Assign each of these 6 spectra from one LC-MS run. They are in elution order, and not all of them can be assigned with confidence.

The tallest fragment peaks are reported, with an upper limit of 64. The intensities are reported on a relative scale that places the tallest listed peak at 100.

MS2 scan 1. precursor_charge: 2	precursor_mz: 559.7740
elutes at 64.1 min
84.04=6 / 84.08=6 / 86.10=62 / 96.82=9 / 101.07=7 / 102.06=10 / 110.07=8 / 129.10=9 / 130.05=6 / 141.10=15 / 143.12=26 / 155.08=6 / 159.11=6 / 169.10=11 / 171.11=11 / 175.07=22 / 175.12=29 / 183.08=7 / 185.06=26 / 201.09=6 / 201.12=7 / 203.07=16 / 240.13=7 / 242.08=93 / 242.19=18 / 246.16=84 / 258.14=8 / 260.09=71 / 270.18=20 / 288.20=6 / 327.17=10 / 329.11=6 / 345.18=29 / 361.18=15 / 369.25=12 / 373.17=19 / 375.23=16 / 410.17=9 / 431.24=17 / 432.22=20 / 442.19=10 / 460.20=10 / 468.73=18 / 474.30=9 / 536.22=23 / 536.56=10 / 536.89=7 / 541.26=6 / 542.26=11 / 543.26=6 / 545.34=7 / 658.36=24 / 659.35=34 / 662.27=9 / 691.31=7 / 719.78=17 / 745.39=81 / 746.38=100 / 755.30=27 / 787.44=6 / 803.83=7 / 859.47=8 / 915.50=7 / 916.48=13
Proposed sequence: DSGLSVQAN[+0.9840]AR (almost certain, 99%)
Marked peaks: 175.12 y1 +R | 246.16 y2 +A | 361.18 y3 +N[+0.9840] | 432.22 y4 +A | 659.35 y6 +VQ | 746.38 y7 +S | 859.47 y8 +L | 916.48 y9 +G | 203.07 b2 +DS | 260.09 b3 +G | 373.17 b4 +L | 460.20 b5 +S | 185.06 b2-18 | 242.08 b3-18 | 442.19 b5-18 | 541.26 b6-18 | 175.07 a2 | 345.18 a4 | 143.12 int(GL-28) | 171.11 int(GL) | 201.12 int(LS) | 240.13 int(SGL-18) | 258.14 int(SGL) | 84.04 imm(Q-17) | 86.10 imm(L/I) | 101.07 imm(Q)

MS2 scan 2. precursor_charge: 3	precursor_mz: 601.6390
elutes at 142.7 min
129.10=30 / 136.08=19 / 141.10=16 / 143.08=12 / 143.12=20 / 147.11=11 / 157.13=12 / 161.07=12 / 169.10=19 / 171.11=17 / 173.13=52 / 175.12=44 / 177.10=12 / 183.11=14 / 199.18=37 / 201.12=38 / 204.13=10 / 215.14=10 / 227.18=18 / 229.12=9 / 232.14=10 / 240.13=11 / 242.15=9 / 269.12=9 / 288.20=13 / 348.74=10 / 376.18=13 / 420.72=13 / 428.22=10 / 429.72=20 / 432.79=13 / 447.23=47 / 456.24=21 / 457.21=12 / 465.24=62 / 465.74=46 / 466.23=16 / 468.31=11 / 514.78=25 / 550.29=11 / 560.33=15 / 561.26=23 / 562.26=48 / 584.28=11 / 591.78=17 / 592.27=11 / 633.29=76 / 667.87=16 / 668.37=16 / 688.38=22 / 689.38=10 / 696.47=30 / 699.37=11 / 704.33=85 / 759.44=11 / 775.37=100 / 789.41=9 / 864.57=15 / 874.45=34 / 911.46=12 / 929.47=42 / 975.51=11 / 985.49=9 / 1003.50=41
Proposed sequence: [+57.0215]-MKTPLTEAVAAADSQGR (less likely, 25%); else MK[+57.0215]TPLTEAVAAADSQGR (less likely, 20%); else M[+57.0215]KTPLTEAVAAADSQGR (less likely, 15%); else MKTPLTE[+57.0215]AVAAADSQGR (less likely, 10%)
Marked peaks (best match): 175.12 y1 +R | 232.14 y2 +G | 447.23 y4 +SQ | 562.26 y5 +D | 633.29 y6 +A | 704.33 y7 +A | 775.37 y8 +A | 429.72 b7^2+ | 929.47 b8 +A | 465.24 b8^2+ | 514.78 b9^2+ +V | 550.29 b10^2+ +A | 420.72 b7-18^2+ | 911.46 b8-18 | 456.24 b8-18^2+ | 161.07 a1 | 143.08 int(AA) | 143.12 int(AV-28) | 171.11 int(AV) | 215.14 int(LT) | 242.15 int(AVA)

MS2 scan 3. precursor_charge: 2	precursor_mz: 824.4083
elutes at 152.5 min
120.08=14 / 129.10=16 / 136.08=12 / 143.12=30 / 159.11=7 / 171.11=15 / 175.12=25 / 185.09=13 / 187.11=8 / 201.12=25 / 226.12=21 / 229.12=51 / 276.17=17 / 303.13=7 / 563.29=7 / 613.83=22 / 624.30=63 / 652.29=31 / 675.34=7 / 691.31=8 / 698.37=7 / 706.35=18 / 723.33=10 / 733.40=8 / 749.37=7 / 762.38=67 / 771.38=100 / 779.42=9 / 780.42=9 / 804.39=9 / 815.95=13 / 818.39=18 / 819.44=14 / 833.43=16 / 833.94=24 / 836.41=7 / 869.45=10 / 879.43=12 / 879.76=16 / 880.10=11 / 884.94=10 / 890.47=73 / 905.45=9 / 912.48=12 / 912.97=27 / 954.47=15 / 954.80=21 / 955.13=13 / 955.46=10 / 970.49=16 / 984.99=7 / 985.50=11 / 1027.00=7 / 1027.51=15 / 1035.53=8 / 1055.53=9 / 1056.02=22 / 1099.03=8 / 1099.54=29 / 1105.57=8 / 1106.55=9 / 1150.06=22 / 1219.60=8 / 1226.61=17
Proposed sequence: SVGNANSLTINWTS[+27.9949]R (less likely, 25%); else SVGNANSLTINWT[+27.9949]SR (less likely, 15%)
Marked peaks (best match): 175.12 y1 +R | 691.31 y5 | 804.39 y6 +I | 905.45 y7 +T | 1105.57 y9 +SL | 1219.60 y10 +N | 187.11 b2 +SV | 226.12 b3-18 | 159.11 a2

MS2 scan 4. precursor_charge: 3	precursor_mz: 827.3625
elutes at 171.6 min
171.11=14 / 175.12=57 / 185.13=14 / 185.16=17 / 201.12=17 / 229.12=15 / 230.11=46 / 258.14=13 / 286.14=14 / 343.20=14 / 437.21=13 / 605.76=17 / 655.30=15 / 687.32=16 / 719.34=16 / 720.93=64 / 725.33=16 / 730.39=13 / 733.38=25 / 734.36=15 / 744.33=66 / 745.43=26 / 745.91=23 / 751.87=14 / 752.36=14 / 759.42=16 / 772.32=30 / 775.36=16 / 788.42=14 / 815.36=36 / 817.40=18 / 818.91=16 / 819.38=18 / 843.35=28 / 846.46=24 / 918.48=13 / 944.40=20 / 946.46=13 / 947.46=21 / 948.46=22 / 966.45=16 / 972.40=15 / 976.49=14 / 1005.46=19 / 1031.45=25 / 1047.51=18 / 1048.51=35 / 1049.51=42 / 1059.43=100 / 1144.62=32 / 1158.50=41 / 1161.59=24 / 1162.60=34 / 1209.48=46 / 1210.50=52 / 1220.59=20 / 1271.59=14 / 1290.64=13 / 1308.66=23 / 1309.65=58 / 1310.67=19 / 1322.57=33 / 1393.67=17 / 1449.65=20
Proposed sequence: none found

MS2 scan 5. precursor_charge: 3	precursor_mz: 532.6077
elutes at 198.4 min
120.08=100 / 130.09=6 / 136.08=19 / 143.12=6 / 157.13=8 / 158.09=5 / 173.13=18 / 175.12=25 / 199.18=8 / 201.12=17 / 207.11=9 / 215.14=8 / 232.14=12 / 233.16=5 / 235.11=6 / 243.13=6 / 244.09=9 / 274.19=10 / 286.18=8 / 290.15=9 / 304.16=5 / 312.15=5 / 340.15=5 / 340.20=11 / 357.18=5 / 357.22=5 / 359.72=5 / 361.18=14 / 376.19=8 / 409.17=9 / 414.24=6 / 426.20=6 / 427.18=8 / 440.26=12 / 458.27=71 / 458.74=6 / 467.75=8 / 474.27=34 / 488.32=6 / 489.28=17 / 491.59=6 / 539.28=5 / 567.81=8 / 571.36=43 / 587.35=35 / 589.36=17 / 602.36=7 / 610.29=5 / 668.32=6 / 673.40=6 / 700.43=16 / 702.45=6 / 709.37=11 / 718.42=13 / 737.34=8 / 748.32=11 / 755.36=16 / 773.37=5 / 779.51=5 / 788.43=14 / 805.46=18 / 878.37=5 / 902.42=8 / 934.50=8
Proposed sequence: YQGLGN[+0.9840]DFLILEGR (more likely than not, 65%); else YQ[+0.9840]GLGNDFLILEGR (less likely, 20%)
Marked peaks (best match): 175.12 y1 +R | 232.14 y2 +G | 361.18 y3 +E | 474.27 y4 +L | 587.35 y5 +I | 700.43 y6 +L | 539.28 y9^2+ +N[+0.9840]DF | 158.09 y1-17 | 878.37 b8-18 | 120.08 imm(F) | 136.08 imm(Y)

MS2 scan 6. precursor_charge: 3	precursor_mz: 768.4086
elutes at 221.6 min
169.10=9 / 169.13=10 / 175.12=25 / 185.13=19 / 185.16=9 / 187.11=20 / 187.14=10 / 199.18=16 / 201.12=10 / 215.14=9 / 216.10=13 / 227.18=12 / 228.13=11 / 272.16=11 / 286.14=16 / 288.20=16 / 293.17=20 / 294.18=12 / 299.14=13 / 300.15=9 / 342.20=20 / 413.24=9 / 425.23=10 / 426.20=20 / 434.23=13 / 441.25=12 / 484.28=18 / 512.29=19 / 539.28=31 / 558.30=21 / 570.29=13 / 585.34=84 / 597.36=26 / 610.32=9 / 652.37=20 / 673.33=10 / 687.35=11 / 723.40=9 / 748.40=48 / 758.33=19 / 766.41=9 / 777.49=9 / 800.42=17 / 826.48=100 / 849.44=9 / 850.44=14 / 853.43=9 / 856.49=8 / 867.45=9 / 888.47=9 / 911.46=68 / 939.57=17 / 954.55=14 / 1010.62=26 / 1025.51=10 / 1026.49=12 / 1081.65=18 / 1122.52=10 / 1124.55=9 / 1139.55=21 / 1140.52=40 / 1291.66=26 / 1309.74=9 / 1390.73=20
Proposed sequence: ALPDGGVIINTLNGDQNVAFFK (highly likely, 90%)
Marked peaks: 294.18 y2 +FK | 441.25 y3 +F | 512.29 y4 +A | 1025.51 y9 | 1139.55 y10 +N | 570.29 y10^2+ | 185.13 b2 +AL | 610.32 b7 | 723.40 b8 +I | 1122.52 y10-17 | 888.47 y16-17^2+

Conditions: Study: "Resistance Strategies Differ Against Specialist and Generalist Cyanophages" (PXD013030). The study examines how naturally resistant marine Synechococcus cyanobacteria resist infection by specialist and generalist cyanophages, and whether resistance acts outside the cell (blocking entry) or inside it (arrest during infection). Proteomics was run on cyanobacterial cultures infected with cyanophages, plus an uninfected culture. Recorded for this sample: organism: Synechococcus; treatment: uninfected. The digesting enzyme was trypsin. Acquisition: HCD on Q Exactive.